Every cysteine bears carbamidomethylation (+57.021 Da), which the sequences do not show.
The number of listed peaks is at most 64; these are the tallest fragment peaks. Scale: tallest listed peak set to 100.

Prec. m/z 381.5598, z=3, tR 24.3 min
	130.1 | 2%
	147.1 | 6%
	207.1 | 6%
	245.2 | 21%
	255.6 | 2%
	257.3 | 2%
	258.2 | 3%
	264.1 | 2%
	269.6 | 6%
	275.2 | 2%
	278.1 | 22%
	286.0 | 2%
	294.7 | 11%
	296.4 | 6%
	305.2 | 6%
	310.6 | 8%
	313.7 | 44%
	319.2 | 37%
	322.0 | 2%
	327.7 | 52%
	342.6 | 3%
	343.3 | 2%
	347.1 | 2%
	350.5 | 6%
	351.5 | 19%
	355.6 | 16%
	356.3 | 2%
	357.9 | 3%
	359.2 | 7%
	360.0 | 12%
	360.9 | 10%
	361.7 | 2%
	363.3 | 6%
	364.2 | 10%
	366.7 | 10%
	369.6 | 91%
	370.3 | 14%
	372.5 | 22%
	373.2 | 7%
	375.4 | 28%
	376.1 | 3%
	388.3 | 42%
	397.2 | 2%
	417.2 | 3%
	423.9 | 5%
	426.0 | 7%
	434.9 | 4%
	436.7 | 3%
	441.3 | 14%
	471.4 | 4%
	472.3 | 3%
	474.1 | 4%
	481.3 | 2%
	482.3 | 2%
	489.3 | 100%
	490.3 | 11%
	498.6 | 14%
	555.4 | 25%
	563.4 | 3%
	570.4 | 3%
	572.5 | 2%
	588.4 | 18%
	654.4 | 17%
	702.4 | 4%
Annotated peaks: 147.1 is y1, 275.2 is y2, 388.3 is y3, 489.3 is y4, 245.2 is y4 2+, 588.4 is y5, 294.7 is y5 2+, 702.4 is y6, 441.3 is b4, 555.4 is b5, 278.1 is b5 2+, 654.4 is b6, 327.7 is b6 2+, 434.9 is b8 2+, 498.6 is b9 2+, 130.1 is y1-NH3, 319.2 is b6-H2O 2+ or b6-NH3 2+, 490.3 is y4 isotope
Possible identities:
#1 NRGLNVTIQK: 0.99
Mods: none | Formula: C48H87N17O15 | Theoretical neutral mass: 1141.6568 Da | Error: +0.7 ppm | Explained intensity: 49% | Bonds covered: 6 of 9 | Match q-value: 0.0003 | Protein match: CTP synthase (pyrG, P13242) | Taxon: Bacillus subtilis | Observed mass: 1141.658 Da | Stretches of unproven order: N1-L4

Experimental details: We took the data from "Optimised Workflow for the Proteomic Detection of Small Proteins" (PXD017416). Organism of origin: Bacillus subtilis subsp. subtilis str. 168. Sample conditions: strain: 168 trp+; material: cells; extract: Lys-C digest; method: LTQ Orbitrap Elite, CID. Ions fragmented via CID. MS2 resolution: low (0.5 m/z tolerance).